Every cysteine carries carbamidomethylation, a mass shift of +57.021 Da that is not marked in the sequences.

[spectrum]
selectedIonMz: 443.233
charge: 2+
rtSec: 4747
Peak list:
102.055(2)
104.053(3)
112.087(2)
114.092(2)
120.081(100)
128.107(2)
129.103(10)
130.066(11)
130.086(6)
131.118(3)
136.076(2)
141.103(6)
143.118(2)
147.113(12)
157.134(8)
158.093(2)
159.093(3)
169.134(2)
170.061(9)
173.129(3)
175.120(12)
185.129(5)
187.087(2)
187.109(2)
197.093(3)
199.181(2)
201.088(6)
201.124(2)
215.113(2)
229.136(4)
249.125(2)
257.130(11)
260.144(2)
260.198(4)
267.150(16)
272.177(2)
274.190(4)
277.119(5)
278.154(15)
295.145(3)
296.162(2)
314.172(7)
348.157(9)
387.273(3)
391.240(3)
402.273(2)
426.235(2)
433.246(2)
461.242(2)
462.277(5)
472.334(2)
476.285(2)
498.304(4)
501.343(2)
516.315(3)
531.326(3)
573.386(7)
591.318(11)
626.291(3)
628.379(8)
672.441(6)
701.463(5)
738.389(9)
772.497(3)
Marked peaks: immonium E (102.055), immonium M (104.053), immonium F (120.081), y1-H2O (129.103), y1-NH3 (130.086), y1 (147.113), internal AI-CO (157.134), internal AI (185.129), internal EA (201.088), internal FE-CO (249.125), y2-H2O (260.144), a2 (267.150), internal FE (277.119), y2 (278.154), b2 (295.145), y5^2+ (296.162), internal EAI (314.172), internal FEA (348.157), y3 (391.240), internal FEAI (461.242), y4 (462.277), y5 (591.318), y6 (738.389)
First choice: FFEAIMK (99%)
Chemical formula: C43H64N8O10S
Bonds covered: 6 of 6
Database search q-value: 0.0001
Neutral mass: 884.451 Da
Order not fixed by the main ion series: none

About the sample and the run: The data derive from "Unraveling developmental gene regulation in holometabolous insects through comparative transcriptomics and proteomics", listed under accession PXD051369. Sample origin: Bombyx mori. The proteins underwent trypsin digestion. Instrument = Orbitrap Exploris 480; fragmentation = HCD.